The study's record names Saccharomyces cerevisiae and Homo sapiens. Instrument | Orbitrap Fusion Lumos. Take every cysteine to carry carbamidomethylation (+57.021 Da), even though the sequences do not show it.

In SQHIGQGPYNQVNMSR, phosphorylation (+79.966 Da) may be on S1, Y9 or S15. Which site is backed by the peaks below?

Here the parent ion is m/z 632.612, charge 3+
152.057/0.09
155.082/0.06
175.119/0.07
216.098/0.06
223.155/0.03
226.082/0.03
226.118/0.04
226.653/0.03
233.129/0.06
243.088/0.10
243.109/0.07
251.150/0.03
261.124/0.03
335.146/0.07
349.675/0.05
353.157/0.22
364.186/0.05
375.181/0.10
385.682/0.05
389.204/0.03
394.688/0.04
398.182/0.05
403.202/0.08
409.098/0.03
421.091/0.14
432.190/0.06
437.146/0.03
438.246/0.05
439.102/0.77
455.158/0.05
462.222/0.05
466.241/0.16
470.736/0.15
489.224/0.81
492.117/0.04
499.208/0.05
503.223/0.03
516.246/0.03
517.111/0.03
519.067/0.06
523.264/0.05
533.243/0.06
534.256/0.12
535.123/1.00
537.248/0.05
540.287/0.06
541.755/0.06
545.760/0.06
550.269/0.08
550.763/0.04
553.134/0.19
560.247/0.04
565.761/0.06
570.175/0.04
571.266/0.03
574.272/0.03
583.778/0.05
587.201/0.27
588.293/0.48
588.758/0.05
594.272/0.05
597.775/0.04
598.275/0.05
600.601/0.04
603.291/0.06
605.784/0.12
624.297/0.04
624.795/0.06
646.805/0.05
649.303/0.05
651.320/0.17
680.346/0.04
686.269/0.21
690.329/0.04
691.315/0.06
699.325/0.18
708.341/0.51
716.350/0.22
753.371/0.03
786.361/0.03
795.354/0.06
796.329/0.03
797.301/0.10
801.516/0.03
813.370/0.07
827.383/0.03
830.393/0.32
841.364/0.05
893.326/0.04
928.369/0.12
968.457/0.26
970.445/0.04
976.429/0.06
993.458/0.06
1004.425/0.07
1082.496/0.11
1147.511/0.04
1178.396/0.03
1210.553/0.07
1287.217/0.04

It is on S15, making the peptide SQHIGQGPYNQVNMS[+79.9663]R. Modification at S15 explains y4 at 587.201, b11++ at 605.784 and b9 at 968.457; modification at Y9 does not. A fit to y4 at 587.201, b7 at 708.341 and b9 at 968.457 is obtained with S15 and not with S1.

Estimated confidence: 0.99
Fragment matches: 489.224 = y4-H3PO4 | 708.341 = b7 | 588.293 = y5-H3PO4 | 830.393 = y7-H3PO4 | 587.201 = y4 | 968.457 = b9 | 353.157 = b3 | 716.350 = y6-H3PO4 | 686.269 = y5 | 651.320 = b6 | 466.241 = b4 | 605.784 = b11++ | 928.369 = y7 | 1082.496 = b10 | 375.181 = y3-H3PO4 | 797.301 = y6-NH3 | 403.202 = b8++ | 243.109 = internal-NQ | 335.146 = b3-H2O | 175.119 = y1 | 1210.553 = b11 | 432.190 = internal-GPYN | 993.458 = y8-H3PO4 | 216.098 = b2 | 545.760 = y9-H3PO4++ | 691.315 = b7-NH3 | 233.129 = internal-PY-CO | 155.082 = internal-GP | 541.755 = b10++ | 533.243 = b10-NH3++ | 523.264 = b5 | 438.246 = a4 | 646.805 = b12-NH3++ | 680.346 = a7 | 394.688 = b8-NH3++ | 690.329 = b7-H2O | 570.175 = y4-NH3 | 503.223 = internal-PYNQ | 574.272 = y10-H3PO4++ | 261.124 = internal-PY | 223.155 = internal-HI-CO | 251.150 = internal-HI